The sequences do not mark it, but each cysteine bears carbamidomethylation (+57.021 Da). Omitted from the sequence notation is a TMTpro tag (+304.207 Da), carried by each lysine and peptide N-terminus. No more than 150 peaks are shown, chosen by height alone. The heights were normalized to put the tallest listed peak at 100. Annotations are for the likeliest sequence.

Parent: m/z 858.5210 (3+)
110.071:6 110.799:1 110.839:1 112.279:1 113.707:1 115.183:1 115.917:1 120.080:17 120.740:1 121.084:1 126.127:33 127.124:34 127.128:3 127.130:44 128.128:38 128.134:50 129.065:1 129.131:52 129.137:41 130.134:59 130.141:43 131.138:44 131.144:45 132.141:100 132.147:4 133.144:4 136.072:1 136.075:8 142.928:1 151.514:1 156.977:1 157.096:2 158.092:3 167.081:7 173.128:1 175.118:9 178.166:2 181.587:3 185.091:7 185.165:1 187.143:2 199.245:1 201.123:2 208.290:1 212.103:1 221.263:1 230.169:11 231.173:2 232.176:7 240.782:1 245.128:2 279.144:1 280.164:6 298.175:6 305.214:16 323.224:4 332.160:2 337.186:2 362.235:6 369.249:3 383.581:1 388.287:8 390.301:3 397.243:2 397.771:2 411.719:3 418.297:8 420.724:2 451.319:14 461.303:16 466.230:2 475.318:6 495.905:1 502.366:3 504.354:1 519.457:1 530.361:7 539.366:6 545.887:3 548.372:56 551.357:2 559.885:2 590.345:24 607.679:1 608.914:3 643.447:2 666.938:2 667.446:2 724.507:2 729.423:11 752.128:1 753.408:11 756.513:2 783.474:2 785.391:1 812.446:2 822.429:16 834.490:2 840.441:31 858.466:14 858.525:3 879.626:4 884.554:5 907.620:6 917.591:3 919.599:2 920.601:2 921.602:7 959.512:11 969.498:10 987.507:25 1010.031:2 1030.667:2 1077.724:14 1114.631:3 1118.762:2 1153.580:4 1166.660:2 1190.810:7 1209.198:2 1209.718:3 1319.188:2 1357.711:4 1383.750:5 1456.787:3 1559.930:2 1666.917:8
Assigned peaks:
| m/z | ion |
|---|---|
| 120.08 | F immonium |
| 121.08 | F immonium M+1 |
| 126.13 | reporter ion |
| 127.12 | reporter ion |
| 127.13 | reporter ion |
| 127.13 | reporter ion |
| 128.13 | reporter ion |
| 128.13 | reporter ion |
| 129.13 | reporter ion |
| 129.14 | reporter ion |
| 130.13 | reporter ion |
| 130.14 | reporter ion |
| 131.14 | reporter ion |
| 131.14 | reporter ion |
| 132.14 | reporter ion |
| 132.15 | reporter ion |
| 133.14 | reporter ion |
| 136.08 | Y immonium |
| 157.10 | int(PS-CO) |
| 167.08 | int(PS-H2O) |
| 173.13 | int(SL-CO) |
| 185.09 | int(PS) |
| 201.12 | int(SL) |
| 245.13 | int(FP) |
| 280.16 | int(PSL-H2O) |
| 298.18 | int(PSL) |
| 305.21 | cleaved tag |
| 332.16 | int(SFP) |
| 362.24 | b1 |
| 397.24 | int(PSLV) |
| 451.32 | y1 |
| 475.32 | b2 |
| 530.36 | y2-H2O |
| 539.37 | y4 2+ |
| 548.37 | y2 |
| 590.35 | b3 |
| 643.45 | int(LPK) |
| 753.41 | b4 |
| 812.45 | a5 |
| 822.43 | b5-H2O |
| 840.44 | b5 |
| 858.53 | p 3+ |
| 959.51 | a6 |
| 969.50 | b6-H2O |
| 987.51 | b6 |
| 1077.72 | y4 |
| 1153.58 | b8-H2O |
| 1190.81 | y5 |
| 1383.75 | b10 |
Proposed peptide: GIDYSFPSLVLPKPK [99%]
Modifications: only the fixed ones; Formula: C104[13C]21H200N20[15N]6O30; Calculated monoisotopic mass: 2572.5450 Da; Bond coverage: 10 of 14; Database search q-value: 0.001; Precursor neutral mass: 2572.541 Da

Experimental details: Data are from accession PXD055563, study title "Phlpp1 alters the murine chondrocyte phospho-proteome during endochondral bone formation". Source organism: Mus musculus. Conditions of this sample: material: chondrocytes; extract: total protein (unenriched); fraction: 12. The digestion used trypsin. Instrument | Orbitrap Fusion Lumos.